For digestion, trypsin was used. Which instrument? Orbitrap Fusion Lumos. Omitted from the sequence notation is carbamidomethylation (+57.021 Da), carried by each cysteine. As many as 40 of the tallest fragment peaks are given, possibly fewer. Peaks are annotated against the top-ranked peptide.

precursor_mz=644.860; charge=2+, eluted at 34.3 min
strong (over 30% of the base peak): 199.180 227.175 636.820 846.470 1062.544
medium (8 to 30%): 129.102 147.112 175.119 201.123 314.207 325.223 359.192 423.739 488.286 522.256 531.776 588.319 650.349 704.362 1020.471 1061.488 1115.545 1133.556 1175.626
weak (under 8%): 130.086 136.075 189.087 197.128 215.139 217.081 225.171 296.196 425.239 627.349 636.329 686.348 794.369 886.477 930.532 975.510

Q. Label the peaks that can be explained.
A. y1 +K 147.112 | y3 +PD 359.192 | y4 +Y 522.256 | y5 +K 650.349 | y7 +PV 846.470 | y7++ 423.739 | y8 +E 975.510 | y9 +S 1062.544 | y9++ 531.776 | y10 +I 1175.626 | y10++ 588.319 | b2 +II 227.175 | b3 +S 314.207 | b8 930.532 | y1-H2O 129.102 | y1-NH3 130.086 | b3-H2O 296.196 | b4-H2O 425.239 | a2 199.180 | internal SE-CO 189.087 | internal PV 197.128 | internal IS 201.123 | internal SE 217.081 | internal PVK 325.223 | internal PVKY 488.286 | immonium Y 136.075

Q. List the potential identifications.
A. {"IISEPVKYPDK": "99%"}

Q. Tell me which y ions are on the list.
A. y1, y3, y4, y5, y7, y8, y9 and y10.